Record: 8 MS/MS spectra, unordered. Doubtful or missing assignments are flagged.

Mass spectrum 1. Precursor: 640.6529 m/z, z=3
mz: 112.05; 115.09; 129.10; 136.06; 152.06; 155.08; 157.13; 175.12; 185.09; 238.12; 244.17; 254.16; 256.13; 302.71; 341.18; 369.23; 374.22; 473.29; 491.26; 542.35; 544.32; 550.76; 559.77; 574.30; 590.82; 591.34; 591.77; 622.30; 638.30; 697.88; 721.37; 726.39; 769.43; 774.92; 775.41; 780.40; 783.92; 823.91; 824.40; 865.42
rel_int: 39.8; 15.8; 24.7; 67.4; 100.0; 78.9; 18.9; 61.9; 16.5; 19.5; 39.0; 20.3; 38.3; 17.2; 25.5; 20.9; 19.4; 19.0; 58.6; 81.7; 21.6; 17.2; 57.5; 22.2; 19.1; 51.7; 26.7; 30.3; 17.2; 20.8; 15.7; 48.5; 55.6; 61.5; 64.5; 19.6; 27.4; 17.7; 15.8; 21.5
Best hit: ATTPGLTGRES(+79.97)PQAVAGAR (0.90)
Modified residues: phosphorylation on S11
Chemical formula: C76H131N26O30P
Calculated monoisotopic mass: 1918.9262 Da
Share of listed intensity explained: 34%
From protein: Karyogamy protein (NCU08600, Q7SDG2)
Peak annotations: 155.08 b2-H2O, 175.12 y1, 256.13 b3-H2O, 374.22 y4, 473.29 y5, 544.32 y6, 590.82 y12-H3PO4²⁺, 697.88 y14-H3PO4²⁺, 726.39 y15-H3PO4²⁺, 769.43 y8, 774.92 y16-H3PO4²⁺, 823.91 y16²⁺, 865.42 y17-H2O²⁺

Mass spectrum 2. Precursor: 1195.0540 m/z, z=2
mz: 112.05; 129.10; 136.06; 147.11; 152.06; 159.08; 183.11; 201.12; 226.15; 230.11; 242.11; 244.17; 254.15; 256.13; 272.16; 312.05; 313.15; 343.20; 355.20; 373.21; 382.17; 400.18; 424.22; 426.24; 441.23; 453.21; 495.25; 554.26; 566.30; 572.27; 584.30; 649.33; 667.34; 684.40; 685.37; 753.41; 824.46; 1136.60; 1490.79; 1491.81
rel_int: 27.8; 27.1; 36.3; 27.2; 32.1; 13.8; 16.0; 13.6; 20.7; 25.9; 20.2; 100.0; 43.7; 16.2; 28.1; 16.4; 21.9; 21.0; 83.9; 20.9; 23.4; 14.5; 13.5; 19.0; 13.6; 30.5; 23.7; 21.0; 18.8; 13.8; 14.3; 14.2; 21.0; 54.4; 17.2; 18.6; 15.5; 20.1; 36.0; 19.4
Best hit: LSAASTAT(+79.97)PSAVASATAS(+79.97)PTLEPK (0.50) / LSAASTATPSAVAS(+79.97)ATAS(+79.97)PTLEPK (0.20) / LSAASTATPS(+79.97)AVASATAS(+79.97)PTLEPK (0.10) / LSAAST(+79.97)ATPSAVASATAS(+79.97)PTLEPK (0.05)
The site of the modification is ambiguous.
From protein: Glycogenin (gnn, V5ILS6)
Peak annotations, assuming the first: 129.10 y1-H2O, 147.11 y1, 159.08 int SA, 183.11 b2-H2O, 201.12 b2, 226.15 y2-H2O, 230.11 int SAA, 244.17 y2, 254.15 b3-H2O, 256.13 int PSA, 272.16 b3, 355.20 y3-H2O, 373.21 y3, 426.24 int PSAVA, 441.23 int PTLE, 584.30 b7-H2O, 684.40 y6, 753.41 y7-H3PO4, 824.46 y8-H3PO4

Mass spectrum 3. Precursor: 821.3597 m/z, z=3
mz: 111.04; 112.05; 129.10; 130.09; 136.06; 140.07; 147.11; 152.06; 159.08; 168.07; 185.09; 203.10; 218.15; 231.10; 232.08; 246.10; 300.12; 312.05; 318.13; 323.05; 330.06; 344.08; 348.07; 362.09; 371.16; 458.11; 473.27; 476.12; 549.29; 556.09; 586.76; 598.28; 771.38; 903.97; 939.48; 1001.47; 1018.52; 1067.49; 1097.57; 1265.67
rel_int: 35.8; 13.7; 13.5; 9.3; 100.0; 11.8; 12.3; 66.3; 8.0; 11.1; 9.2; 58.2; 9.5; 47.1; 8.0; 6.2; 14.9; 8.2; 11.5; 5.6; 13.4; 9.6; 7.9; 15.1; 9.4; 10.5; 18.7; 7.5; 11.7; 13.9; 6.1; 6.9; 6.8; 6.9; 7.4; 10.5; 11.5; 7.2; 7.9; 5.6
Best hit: TESAAASGRTS(+79.97)PAPSSGRAS(+79.97)PSAAK (0.40) / TESAAAS(+79.97)GRTSPAPSSGRAS(+79.97)PSAAK (0.15) / TESAAASGRTS(+79.97)PAPS(+79.97)SGRASPSAAK (0.10) / TESAAASGRTS(+79.97)PAPSS(+79.97)GRASPSAAK (0.10)
The site of the modification is ambiguous.
Peak annotations, assuming the first: 129.10 y1-H2O, 130.09 y1-NH3, 147.11 y1, 203.10 a2, 218.15 y2, 231.10 b2, 300.12 b3-H2O, 318.13 b3, 371.16 b4-H2O, 473.27 y5, 549.29 y12-H3PO4²⁺, 598.28 y12²⁺, 1001.47 b11-H3PO4, 1097.57 y12-H3PO4, 1265.67 y14-H3PO4

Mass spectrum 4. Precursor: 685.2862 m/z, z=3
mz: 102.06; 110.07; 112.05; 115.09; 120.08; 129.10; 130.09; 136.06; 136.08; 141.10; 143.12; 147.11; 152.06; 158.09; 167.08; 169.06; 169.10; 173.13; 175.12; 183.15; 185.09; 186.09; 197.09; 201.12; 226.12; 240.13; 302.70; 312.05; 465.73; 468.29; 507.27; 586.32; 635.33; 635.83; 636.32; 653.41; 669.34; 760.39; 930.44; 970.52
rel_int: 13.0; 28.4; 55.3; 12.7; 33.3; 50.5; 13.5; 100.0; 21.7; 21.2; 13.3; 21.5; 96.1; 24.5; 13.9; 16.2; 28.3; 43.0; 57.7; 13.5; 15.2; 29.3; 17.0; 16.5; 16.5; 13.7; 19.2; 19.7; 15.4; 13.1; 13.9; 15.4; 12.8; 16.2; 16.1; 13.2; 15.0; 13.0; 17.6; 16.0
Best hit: (+42.01)-TAVS(+79.97)LHASHPGS(+79.97)AEFGQR (0.35) / (+42.01)-TAVSLHAS(+79.97)HPGS(+79.97)AEFGQR (0.15) / (+42.01)-T(+79.97)AVSLHASHPGS(+79.97)AEFGQR (0.10)
The site of the modification is ambiguous.
Peak annotations, assuming the first: 102.06 imm. E, 110.07 imm. H, 120.08 imm. F, 158.09 y1-NH3, 175.12 y1, 197.09 b2-H2O, 465.73 y9-H3PO4²⁺, 507.27 y4, 636.32 y5, 930.44 y9-H3PO4

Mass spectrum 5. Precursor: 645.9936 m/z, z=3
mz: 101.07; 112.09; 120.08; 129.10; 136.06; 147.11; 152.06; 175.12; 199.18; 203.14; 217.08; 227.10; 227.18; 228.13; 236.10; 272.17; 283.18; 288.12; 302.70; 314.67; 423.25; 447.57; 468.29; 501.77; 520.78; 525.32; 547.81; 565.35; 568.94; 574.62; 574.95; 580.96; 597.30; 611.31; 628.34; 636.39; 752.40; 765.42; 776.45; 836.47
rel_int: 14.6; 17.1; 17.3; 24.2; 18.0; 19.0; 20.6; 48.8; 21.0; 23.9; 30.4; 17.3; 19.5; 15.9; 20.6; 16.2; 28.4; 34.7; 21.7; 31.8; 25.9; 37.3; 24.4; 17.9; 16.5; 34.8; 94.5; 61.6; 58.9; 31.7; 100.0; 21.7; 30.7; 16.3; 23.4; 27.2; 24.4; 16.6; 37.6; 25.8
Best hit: SARPLPAT(+79.97)PEAEAPPVPR (0.98)
Modified residues: phosphorylation on T8
Chemical formula: C82H135N24O28P
Calculated monoisotopic mass: 1934.9615 Da
Share of listed intensity explained: 30%
From protein: DUF4045 domain-containing protein (NCU00219, Q7RXK8)
Peak annotations: 112.09 imm. R-NH3, 175.12 y1, 272.17 y2, 283.18 y5²⁺, 468.29 y4, 501.77 b10-H3PO4²⁺, 525.32 b5, 565.35 y5, 636.39 y6, 765.42 y7, 776.45 b8-H3PO4, 836.47 y8

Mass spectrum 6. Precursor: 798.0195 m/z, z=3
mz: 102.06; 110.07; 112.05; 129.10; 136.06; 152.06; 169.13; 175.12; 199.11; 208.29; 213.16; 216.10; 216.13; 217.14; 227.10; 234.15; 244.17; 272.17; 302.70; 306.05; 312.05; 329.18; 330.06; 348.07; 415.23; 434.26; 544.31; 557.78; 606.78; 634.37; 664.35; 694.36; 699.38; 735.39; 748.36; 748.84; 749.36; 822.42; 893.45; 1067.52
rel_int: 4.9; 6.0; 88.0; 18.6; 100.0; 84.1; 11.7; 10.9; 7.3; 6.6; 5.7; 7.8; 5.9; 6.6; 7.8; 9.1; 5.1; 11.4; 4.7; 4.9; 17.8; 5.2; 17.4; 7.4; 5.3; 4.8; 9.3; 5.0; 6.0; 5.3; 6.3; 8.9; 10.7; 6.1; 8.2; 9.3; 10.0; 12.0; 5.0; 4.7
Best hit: SKSQIPESS(+79.97)DGESSASATETVSK (0.35) / SKSQIPES(+79.97)SDGESSASATETVSK (0.35) / SKSQIPESSDGES(+79.97)SASATETVSK (0.05) / SKSQIPESSDGESS(+79.97)ASATETVSK (0.05)
The site of the modification is ambiguous.
From protein: Delta(24(24(1)))-sterol reductase (NCU01333, Q7S7W3)
Peak annotations, assuming the first: 102.06 imm. E, 129.10 y1-H2O, 199.11 b2-NH3, 216.13 b2, 234.15 y2, 434.26 y4, 544.31 b5, 664.35 y6, 735.39 y7, 822.42 y8, 893.45 y9, 1067.52 y11

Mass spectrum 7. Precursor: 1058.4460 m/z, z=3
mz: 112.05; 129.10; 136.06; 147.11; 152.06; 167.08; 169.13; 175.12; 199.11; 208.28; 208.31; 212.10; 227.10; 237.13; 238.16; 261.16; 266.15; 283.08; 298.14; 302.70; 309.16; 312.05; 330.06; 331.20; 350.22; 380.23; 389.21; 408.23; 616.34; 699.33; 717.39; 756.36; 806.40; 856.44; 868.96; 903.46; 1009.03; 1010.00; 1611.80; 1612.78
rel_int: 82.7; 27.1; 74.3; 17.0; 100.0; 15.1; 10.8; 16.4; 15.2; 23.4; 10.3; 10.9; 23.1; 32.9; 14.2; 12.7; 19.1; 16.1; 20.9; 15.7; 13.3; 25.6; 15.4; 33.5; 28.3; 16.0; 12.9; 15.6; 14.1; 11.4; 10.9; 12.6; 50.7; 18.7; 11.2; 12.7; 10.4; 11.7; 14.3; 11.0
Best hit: not identified

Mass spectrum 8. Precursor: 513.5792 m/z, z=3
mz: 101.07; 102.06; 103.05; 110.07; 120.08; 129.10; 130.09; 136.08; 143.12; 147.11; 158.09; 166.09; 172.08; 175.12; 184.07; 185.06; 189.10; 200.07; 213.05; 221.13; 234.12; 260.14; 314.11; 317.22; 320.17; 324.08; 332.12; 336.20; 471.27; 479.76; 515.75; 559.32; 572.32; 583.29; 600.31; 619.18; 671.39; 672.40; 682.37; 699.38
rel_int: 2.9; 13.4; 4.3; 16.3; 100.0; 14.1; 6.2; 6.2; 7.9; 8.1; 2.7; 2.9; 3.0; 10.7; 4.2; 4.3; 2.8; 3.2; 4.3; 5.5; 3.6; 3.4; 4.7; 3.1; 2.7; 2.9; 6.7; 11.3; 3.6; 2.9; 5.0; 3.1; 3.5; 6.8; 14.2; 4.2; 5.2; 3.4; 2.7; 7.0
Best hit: GLSLHGAY(+79.97)VEDGLK (0.45) / GLS(+79.97)LHGAYVEDGLK (0.15)
The site of the modification is ambiguous.
Peak annotations, assuming the first: 102.06 imm. E, 110.07 imm. H, 129.10 y1-H2O, 130.09 y1-NH3, 136.08 imm. Y, 143.12 a2, 147.11 y1, 317.22 y3

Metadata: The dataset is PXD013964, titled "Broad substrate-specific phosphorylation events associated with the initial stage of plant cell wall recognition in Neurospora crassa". The specimen is from Neurospora crassa. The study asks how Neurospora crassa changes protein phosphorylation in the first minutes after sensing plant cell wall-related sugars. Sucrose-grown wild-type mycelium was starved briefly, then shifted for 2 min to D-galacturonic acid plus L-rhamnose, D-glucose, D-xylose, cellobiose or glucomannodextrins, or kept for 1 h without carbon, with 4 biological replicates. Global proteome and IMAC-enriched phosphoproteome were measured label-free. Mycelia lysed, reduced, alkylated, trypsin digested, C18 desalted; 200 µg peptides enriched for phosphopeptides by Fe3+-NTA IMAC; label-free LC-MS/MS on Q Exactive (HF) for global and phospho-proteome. Digestion: trypsin.